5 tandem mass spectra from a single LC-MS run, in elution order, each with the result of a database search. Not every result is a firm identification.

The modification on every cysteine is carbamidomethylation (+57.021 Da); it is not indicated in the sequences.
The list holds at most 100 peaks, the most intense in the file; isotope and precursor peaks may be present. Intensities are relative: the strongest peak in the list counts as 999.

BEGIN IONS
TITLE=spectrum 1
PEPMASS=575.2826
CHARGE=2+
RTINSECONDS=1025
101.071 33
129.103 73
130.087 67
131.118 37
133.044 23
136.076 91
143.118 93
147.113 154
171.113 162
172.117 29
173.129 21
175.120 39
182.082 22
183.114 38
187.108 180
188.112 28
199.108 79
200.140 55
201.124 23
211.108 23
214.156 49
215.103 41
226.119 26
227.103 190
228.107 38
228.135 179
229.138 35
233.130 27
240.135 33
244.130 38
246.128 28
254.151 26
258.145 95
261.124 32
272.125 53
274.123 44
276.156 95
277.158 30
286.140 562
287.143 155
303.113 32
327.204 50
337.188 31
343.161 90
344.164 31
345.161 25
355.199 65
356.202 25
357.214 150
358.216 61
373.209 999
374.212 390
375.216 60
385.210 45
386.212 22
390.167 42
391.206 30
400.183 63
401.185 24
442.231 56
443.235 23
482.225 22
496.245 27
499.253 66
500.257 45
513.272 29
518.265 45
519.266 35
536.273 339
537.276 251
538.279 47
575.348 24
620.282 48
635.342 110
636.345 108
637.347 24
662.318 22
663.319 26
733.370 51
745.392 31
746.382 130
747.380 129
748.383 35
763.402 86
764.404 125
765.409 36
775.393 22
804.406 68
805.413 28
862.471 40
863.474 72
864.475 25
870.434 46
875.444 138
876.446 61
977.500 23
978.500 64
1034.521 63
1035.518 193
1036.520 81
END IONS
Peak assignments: 875.444: y8, 804.406: y7, 876.446: y8 isotope, 733.370: y6, 620.282: y5, 274.123: b2, 175.120: y1, 805.413: y7 isotope, 246.128: a2, 345.161: b3, 133.044: immonium C(cam)
Putative IDs:
1. ICAAINMAER picked at isotope +1, probability 60%
2. something unlisted, probability 40%

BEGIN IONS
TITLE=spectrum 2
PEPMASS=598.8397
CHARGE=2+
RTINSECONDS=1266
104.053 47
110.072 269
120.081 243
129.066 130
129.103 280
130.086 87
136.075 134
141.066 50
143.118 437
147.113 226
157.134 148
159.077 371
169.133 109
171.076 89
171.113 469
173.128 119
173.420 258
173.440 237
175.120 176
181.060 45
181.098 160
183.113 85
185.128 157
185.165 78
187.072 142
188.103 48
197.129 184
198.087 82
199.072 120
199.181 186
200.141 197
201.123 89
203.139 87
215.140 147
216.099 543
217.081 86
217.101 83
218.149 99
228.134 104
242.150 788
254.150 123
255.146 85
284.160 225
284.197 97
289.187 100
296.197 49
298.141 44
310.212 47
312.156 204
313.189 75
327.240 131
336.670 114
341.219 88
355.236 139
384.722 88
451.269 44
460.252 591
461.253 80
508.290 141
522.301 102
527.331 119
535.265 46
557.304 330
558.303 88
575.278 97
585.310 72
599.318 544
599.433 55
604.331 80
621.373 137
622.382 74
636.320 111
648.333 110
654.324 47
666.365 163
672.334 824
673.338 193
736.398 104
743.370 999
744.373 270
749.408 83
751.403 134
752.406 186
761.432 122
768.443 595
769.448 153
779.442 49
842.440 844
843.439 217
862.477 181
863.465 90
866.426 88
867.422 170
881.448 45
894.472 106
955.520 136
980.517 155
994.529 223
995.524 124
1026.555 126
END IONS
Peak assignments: 743.370: y7, 842.440: y8, 672.334: y6, 242.150: b3, 460.252: y4, 171.113: b2, 143.118: a2, 744.373: y7 isotope, 843.439: y8 isotope, 673.338: y6 isotope, 175.120: y1, 355.236: b4, 955.520: y9, 327.240: a4, 1026.555: y10, 336.670: y6^2, 575.278: y5, 284.197: internal ALV, 255.146: y2-17, 461.253: y4 isotope, 654.324: y6-18
Putative IDs:
1. GIALVAPDTSPR, probability 99%
Precursor mass error: +7.3 ppm
Backbone bonds with an ion: 8 of 11

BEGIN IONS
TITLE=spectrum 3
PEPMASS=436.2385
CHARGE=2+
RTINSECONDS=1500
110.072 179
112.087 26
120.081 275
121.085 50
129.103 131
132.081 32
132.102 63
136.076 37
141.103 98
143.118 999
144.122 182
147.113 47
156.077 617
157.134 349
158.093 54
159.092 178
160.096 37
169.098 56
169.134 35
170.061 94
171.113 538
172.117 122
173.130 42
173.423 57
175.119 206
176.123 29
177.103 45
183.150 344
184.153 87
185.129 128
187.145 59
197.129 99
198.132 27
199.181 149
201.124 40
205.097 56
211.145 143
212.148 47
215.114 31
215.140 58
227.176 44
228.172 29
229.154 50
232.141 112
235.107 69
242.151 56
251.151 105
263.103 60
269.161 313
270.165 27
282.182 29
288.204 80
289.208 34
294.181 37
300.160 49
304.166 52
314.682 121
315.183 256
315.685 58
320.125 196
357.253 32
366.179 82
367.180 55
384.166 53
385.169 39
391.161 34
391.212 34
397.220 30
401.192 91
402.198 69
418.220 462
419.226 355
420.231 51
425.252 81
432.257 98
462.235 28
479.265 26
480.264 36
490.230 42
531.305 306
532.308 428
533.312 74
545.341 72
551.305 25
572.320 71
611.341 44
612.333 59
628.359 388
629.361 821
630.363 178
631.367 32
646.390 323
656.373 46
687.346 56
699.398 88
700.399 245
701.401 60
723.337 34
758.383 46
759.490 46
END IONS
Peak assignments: 156.077: y1, 157.134: a2, 269.161: y2, 120.081: immonium F, 110.072: immonium H, 185.129: b2, 251.151: y2-18, 425.252: y4, 572.320: y5, 687.346: y6, 121.085: immonium F isotope, 758.383: y7, 270.165: y2 isotope
Putative IDs:
1. LADFGVLH, probability 95%
Precursor mass error: +2.9 ppm
Backbone bonds with an ion: 6 of 7

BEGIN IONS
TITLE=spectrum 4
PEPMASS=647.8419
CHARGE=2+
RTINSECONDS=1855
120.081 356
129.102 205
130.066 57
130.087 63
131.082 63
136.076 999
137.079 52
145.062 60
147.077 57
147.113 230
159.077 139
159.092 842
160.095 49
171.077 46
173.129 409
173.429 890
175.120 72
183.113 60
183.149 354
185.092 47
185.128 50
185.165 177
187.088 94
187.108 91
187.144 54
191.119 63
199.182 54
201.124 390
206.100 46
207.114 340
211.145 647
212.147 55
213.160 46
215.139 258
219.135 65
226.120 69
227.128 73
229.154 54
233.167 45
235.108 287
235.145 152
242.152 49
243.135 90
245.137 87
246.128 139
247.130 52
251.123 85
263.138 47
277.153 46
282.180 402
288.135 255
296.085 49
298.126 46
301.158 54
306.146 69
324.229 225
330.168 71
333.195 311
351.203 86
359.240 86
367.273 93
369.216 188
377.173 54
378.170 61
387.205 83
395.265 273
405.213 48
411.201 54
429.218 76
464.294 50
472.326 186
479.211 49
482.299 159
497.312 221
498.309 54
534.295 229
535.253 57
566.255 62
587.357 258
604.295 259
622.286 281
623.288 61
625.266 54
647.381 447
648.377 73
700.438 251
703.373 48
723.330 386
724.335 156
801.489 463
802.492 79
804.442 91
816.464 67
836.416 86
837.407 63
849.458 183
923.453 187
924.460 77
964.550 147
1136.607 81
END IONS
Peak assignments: 136.076: immonium Y, 801.489: y7, 587.357: y5, 700.438: y6, 472.326: y4, 964.550: y8, 159.077: b2, 359.240: y3, 1136.607: y10, 802.492: y7 isotope, 175.120: y1, 131.082: a2, 137.079: immonium Y isotope
Putative IDs:
1. GTN(+0.98)GYTLDILAR, probability 90%
Precursor mass error: +9.9 ppm
Backbone bonds with an ion: 8 of 11

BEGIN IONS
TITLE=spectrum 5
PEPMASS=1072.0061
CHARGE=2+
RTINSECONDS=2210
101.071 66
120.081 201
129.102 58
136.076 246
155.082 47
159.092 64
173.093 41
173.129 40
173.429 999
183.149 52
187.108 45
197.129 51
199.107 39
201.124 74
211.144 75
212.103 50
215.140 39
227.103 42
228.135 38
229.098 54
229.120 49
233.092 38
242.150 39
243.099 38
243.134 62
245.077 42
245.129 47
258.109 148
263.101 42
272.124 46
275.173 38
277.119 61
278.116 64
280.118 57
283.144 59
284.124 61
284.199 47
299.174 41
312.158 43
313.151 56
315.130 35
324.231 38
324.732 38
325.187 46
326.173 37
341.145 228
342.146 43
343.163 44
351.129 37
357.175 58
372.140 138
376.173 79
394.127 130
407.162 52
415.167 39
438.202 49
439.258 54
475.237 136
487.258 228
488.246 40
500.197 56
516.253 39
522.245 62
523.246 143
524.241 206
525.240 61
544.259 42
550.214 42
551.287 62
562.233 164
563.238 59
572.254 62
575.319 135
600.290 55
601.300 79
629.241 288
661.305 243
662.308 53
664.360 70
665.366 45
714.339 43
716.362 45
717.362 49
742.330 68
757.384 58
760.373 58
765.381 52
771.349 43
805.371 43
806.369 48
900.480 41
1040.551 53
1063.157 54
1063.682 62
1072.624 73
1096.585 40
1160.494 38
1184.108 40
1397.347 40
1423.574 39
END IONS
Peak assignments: 629.241: b5, 487.258: y4, 372.140: b3, 601.300: y5, 742.330: b6, 101.071: immonium Q, 129.102: y1-18, 500.197: b4, 714.339: a6, 275.173: y2, 243.099: b2
Putative IDs:
1. (+42.01)-AEEQEIVDSLSAEVNPDQK, probability 40%
2. something unlisted, probability 60%

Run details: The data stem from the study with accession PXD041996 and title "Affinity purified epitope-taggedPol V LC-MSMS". The sample comes from Arabidopsis thaliana. RNA polymerase V was affinity purified from an Arabidopsis thaliana T87 cell line stably expressing FLAG-tagged NRPE1 and analysed by LC-MS/MS to confirm its subunit composition, supporting a cryo-EM structure of the Pol V elongation complex bound to KTF1. A single run was acquired. Anti-FLAG affinity purification of Pol V from T87 cells, anion exchange, filter-aided urea/IAA processing, trypsin digestion; C18 nanoLC 60 min gradient, Q Exactive data-dependent top 10 HCD. Recorded for this sample: strain: T87 cell line; material: cultured cells; genotype: stably expressing 3xFLAG-10xHis-NRPE1 and GFP; extract: anti-FLAG affinity purified Pol V complex; medium: JPL3 medium. Digestion of the proteins employed trypsin. The fragmentation method was HCD, and the measurements were made on Q Exactive.